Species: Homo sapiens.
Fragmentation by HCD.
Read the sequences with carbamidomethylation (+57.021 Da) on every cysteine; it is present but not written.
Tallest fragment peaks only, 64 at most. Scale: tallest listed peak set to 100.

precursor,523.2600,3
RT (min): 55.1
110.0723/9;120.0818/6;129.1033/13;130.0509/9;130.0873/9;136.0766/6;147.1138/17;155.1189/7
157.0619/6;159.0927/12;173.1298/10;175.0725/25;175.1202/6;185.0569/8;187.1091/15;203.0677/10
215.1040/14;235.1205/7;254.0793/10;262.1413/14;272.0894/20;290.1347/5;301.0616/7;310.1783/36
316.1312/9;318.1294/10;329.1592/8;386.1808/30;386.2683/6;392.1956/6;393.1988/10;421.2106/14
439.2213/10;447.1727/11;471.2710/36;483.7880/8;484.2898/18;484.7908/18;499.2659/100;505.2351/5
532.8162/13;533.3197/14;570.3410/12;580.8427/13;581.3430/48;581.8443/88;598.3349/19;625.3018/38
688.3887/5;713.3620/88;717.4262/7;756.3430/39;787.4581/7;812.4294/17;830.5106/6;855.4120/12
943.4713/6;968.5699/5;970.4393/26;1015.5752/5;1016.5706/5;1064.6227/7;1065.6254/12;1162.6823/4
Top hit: RGDGLVDVMWEYK - confident, 99%
Molecular formula: C70H106N18O21S
Calculated mass: 1566.7501 Da
Precursor error: +5.2 ppm
Bonds covered: 10 of 12
Order not fixed by the main ion series: R1-D3
Peak labels: y1-H2O 129.1033; y1-NH3 130.0873; immonium Y 136.0766; y1 147.1138; immonium W 159.0927; int VD-CO 187.1091; int VD 215.1040; int MW-CO 290.1347; y2 310.1783; int WE 316.1312; int MW 318.1294; b3 329.1592; b4 386.1808; y3-H2O 421.2106; y3 439.2213; int MWE 447.1727; a5 471.2710; b5 499.2659; a6 570.3410; b6 598.3349; y4 625.3018; b7 713.3620; y5 756.3430; b8 812.4294; y6 855.4120; b9 943.4713; y7 970.4393